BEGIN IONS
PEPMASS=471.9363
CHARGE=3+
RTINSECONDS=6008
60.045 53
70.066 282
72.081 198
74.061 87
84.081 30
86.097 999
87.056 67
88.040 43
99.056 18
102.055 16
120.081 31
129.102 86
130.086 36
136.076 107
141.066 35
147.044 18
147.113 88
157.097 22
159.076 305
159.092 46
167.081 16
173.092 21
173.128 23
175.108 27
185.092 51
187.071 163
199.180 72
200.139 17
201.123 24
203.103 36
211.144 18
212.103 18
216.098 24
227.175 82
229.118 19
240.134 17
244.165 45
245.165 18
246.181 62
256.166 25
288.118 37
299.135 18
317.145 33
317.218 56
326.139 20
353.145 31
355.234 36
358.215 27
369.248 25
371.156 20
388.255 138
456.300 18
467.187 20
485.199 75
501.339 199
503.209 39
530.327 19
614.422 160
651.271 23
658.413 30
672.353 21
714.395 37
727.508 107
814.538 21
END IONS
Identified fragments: y1 +K at 147.113, y1^2 at 74.061, y2 +V at 246.181, y3 +A at 317.218, y4 +A at 388.255, y5 +L at 501.339, y6 +I at 614.422, y7 +L at 727.508, y8 +S at 814.538, y9^2 +P at 456.300, b2 +DA at 187.071, b3 +T at 288.118, b5 +TN at 503.209, y1-H2O at 129.102, y1-NH3 at 130.086, b4-H2O at 371.156, b5-H2O at 485.199, a1 at 88.040, a2 at 159.076, internal PS-CO at 157.097, internal PS-H2O at 167.081, internal AT at 173.092, internal SL-CO at 173.128, internal TT-CO at 175.108, internal PS at 185.092, internal LI-CO at 199.180, internal SL at 201.123, internal TT at 203.103, internal NP at 212.103, internal TN at 216.098, internal LI at 227.175, internal LAA at 256.166, internal NPS at 299.135, internal TTN at 317.145, internal LAAV at 355.234, internal ILAA at 369.248, imm S at 60.045, imm P at 70.066, imm V at 72.081, imm K-NH3 at 84.081, imm L/I at 86.097, imm N at 87.056
Proposed peptide: DATTNPSLILAAVK
Conf.: 99%
Modifications: none
Formula: C62H108N16O21
Monoisotopic mass: 1412.7875 Da
Mass error: -0.3 ppm
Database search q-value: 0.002
Protein's organism: Cryptococcus neoformans
Measured neutral mass: 1412.787 Da
Residues whose order the peaks leave open: D1-A2, T4-N5

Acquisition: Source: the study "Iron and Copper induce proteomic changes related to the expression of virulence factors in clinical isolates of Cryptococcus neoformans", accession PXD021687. The biological material was derived from Cryptococcus neoformans VNI. Sample conditions: strain: clinical isolate 2807 (VNI); material: cytoplasmic protein extract of yeast cells; medium: minimal medium. Enzyme: trypsin. Run on Q Exactive HF.